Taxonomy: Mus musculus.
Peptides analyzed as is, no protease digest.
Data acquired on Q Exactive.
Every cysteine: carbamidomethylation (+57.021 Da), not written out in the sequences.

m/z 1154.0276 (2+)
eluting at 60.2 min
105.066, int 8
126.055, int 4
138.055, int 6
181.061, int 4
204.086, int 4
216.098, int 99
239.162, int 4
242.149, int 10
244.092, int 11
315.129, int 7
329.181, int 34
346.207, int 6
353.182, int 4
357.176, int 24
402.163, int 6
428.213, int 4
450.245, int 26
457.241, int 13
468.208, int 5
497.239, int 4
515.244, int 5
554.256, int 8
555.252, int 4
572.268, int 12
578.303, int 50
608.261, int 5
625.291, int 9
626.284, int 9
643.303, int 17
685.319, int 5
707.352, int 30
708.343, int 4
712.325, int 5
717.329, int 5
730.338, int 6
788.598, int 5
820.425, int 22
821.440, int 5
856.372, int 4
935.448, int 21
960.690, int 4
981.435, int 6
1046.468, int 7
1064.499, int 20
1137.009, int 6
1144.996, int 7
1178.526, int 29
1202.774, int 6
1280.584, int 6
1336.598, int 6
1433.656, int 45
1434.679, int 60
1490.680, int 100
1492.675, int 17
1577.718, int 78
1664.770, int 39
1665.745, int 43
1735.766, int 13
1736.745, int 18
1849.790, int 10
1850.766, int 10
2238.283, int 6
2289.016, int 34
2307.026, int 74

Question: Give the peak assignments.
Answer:
ion	m/z
y3	450.245
y4	578.303
y5	707.352
y6	820.425
y7	935.448
y8	1064.499
y9	1178.526
y11	1336.598
y12	1433.656
y12^2	717.329
y13	1490.680
y14	1577.718
y15	1664.770
y16	1735.766
y19^2	1046.468
b2	216.098
b3	329.181
b4	457.241
b5	572.268
b6	643.303
b7	730.338
y12-H2O^2	708.343
y18-NH3^2	981.435
b5-H2O	554.256
b5-NH3	555.252
b6-H2O	625.291
b6-NH3	626.284
b7-H2O	712.325
b9-H2O	856.372
internal-QL	242.149
internal-QD	244.092
internal-QDA	315.129
internal-LQD	357.176
internal-QDAS	402.163
internal-LQDA	428.213

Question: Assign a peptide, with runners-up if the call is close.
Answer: SQLQDASSGPGTNEDLEQRQF, probability 0.99

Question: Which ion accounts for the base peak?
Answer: m/z 1490.680 is labelled y13, which refers to the last 13 residues (GPGTNEDLEQRQF), charge 1+.

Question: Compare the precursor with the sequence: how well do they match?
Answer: Taking 1154.0278 as the calculated m/z, the error equals -0.2 ppm.